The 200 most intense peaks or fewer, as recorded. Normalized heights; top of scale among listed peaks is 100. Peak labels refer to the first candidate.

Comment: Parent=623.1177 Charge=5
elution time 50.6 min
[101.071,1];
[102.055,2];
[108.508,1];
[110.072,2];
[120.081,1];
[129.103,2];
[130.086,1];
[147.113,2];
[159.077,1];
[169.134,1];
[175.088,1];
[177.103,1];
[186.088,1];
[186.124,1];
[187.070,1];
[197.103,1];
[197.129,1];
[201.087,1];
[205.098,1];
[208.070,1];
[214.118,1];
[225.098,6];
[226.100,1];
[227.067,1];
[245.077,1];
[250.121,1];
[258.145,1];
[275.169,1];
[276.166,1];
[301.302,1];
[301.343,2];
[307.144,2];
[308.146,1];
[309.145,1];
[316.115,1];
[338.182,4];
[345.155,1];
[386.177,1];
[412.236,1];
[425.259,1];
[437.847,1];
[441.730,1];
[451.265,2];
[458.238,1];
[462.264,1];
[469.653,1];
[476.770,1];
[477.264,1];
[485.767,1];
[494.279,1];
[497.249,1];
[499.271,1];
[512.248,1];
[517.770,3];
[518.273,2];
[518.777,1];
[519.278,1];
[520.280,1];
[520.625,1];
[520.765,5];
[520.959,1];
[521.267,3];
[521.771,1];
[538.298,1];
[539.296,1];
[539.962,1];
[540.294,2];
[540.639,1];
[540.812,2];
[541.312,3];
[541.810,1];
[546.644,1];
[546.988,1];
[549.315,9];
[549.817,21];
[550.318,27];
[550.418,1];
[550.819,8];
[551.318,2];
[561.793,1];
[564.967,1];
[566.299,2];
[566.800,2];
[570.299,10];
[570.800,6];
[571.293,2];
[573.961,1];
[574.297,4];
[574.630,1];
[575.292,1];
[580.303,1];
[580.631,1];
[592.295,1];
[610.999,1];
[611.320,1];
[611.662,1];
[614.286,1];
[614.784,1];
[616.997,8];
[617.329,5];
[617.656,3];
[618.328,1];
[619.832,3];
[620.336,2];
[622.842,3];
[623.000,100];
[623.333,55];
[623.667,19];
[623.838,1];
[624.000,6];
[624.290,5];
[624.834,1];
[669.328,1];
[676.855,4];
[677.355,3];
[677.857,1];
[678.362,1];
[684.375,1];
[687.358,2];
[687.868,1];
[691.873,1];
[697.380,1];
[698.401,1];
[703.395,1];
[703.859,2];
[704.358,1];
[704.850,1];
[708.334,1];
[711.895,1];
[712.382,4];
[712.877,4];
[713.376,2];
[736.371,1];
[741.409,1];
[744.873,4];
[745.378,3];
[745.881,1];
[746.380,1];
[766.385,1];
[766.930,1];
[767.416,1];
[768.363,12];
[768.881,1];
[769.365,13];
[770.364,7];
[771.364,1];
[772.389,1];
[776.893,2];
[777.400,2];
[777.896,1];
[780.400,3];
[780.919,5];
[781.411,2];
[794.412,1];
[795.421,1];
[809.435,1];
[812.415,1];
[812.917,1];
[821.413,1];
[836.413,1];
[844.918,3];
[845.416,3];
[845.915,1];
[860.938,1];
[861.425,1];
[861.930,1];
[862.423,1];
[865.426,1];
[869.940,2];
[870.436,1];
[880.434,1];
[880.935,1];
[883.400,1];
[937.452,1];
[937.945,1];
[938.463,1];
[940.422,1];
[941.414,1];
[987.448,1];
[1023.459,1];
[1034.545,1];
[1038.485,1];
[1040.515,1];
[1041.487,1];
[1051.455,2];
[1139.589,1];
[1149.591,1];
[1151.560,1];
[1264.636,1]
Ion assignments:
- y1, 147.11
- y2, 275.17
- y3, 412.24
- y4, 540.29
- y5, 611.32
- y6, 767.42
- y9, 1040.52
- y9++, 520.77
- y10, 1139.59
- y10++, 570.30
- y11++, 619.83
- y12++, 676.86
- y13++, 712.38
- y14++, 776.89
- y15++, 812.42
- y16++, 869.94
- y20+++, 736.37
- b2, 225.10
- b3, 338.18
- b4, 451.27
- b5, 538.30
- b9, 1034.55
- b9++, 517.77
- b10++, 566.30
- b12++, 687.36
- b13++, 744.87
- b14++, 780.40
- b15++, 844.92
- b16++, 880.43
- b17++, 937.45
- y1-H2O, 129.10
- y1-NH3, 130.09
- y2-NH3, 258.15
- y9-NH3++, 512.25
- y10-NH3++, 561.79
- y13-NH3++, 703.86
- y16-H2O++, 860.94
- y16-NH3++, 861.43
- b5-H2O, 520.28
- b15-NH3++, 836.41
- a2, 197.10
- internal EDA, 316.12
- internal PRNE, 497.25
- Q immonium, 101.07
- E immonium, 102.06
- H immonium, 110.07
- b2 M+1, 226.10
- b9++ M+1, 518.27
- b9++ M+2, 518.78
- b9++ M+3, 519.28
- y9++ M+1, 521.27
- y9++ M+2, 521.77
- b10++ M+1, 566.80
- y10++ M+1, 570.80
- y11++ M+1, 620.34
- y12++ M+1, 677.36
- y12++ M+2, 677.86
- y12++ M+3, 678.36
- y13-NH3++ M+1, 704.36
- b13++ M+1, 745.38
- b13++ M+2, 745.88
- b13++ M+3, 746.38
- y14++ M+1, 777.40
- y14++ M+2, 777.90
- y15++ M+1, 812.92
- b15++ M+1, 845.42
- b15++ M+2, 845.92
- y16-NH3++ M+1, 861.93
- y16++ M+1, 870.44
- b16++ M+1, 880.94
- b17++ M+1, 937.95
Candidates:
  SHILSPRNEPLEDAEANVVGSERAQHQK: 0.99
Mods: none
Formula: C130H211N43O46
Monoisotopic mass: 3110.5493 Da
Error: +0.9 ppm
Matched intensity: 24%
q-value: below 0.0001
Precursor neutral mass: 3110.552 Da

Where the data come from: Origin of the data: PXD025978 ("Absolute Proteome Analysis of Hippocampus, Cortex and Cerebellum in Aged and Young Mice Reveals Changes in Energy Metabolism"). The sample originates from Mus musculus. Sample conditions: strain: C57BL/10J; extract: SDS lysate, MED FASP LysC and trypsin digest. Peptides were produced with trypsin as the protease. Instrument: Q Exactive HF (fragmentation by HCD).